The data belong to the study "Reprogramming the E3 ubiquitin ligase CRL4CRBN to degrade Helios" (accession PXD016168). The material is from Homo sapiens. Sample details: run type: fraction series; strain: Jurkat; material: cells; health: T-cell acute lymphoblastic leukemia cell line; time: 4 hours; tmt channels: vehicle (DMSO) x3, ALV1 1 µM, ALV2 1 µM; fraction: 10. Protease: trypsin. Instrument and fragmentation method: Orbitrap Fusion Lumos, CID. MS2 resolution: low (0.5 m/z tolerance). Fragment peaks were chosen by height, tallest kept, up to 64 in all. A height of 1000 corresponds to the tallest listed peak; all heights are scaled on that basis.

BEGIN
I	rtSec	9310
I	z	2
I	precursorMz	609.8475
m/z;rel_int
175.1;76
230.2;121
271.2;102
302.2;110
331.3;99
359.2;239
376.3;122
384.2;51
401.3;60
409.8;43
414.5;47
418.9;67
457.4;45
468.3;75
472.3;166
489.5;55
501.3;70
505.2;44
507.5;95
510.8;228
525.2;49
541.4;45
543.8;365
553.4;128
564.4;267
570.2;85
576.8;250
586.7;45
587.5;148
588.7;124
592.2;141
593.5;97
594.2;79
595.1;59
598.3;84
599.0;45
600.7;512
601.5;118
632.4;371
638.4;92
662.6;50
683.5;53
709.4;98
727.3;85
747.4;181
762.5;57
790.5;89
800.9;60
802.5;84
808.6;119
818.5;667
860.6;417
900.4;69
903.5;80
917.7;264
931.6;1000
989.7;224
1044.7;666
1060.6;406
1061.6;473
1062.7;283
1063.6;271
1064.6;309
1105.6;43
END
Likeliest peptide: [TMT6plex]-ELC[Carbamidomethyl]WLLR (almost certain)
Modified residues: a TMT 6/10/11-plex tag on the N-terminus and carbamidomethylation on C3
Mass error: +0.9 ppm
Matched intensity: 43%
Bond coverage: 6 of 6
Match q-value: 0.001
Protein: Microtubule cross-linking factor 2 (MTCL2, O94964)
Species: Homo sapiens
Neutral mass: 1217.680 Da
Fragment ions: b5 = 931.6; b4 = 818.5; b6 = 1044.7; prec-H2O 2+ = 600.7; y6 = 860.6; b3 = 632.4; b1 = 359.2; y5 = 747.4; b2 = 472.3; y4 = 587.5; y2-NH3 = 271.2; a1 = 331.3; a4 = 790.5; y1 = 175.1; y3 = 401.3